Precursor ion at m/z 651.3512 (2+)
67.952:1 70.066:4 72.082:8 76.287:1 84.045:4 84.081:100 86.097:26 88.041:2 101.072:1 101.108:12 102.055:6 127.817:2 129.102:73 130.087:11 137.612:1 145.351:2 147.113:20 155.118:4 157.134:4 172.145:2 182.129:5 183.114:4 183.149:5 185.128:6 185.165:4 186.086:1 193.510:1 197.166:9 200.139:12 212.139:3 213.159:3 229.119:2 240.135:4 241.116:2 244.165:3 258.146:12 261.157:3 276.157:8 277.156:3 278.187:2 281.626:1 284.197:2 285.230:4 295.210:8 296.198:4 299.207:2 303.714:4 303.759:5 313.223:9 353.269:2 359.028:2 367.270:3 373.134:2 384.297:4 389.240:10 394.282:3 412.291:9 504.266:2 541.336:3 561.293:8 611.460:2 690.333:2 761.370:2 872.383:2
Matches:
1. KALVEAEGDIEK (prob. 99%)
Modifications: none
Formula: C56H96N14O21
Error: +0.3 ppm
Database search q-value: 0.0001
Species: Fructobacillus tropaeoli
Precursor neutral mass: 1300.688 Da
Order not shown by the fragments: K1-A2
Peak identities: 72.082 = immonium V, 84.045 = immonium E-H2O, 84.081 = immonium K-NH3, 86.097 = immonium L/I, 88.041 = immonium D, 101.108 = a1, 102.055 = immonium E, 129.102 = y1-H2O, 130.087 = y1-NH3, 147.113 = y1, 172.145 = a2, 182.129 = b2-H2O, 183.114 = b2-NH3, 200.139 = b2, 258.146 = y2-H2O, 276.157 = y2, 284.197 = int ALV, 285.230 = a3, 295.210 = b3-H2O, 296.198 = b3-NH3, 313.223 = b3, 373.134 = int AEGD, 384.297 = a4, 389.240 = y3, 394.282 = b4-H2O, 412.291 = b4, 504.266 = y4, 541.336 = b5, 561.293 = y5, 690.333 = y6, 761.370 = y7

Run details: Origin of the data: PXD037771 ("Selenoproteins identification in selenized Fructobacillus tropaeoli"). Material from Fructobacillus tropaeoli was analysed. Sample conditions: strain: CRL 2034; material: cell-free extract; medium: MRSf; time: 24 h growth; extract: size-exclusion chromatography selenium peak fraction, trypsin digest. The proteins underwent trypsin digestion. Which instrument and fragmentation? Q Exactive HF and HCD.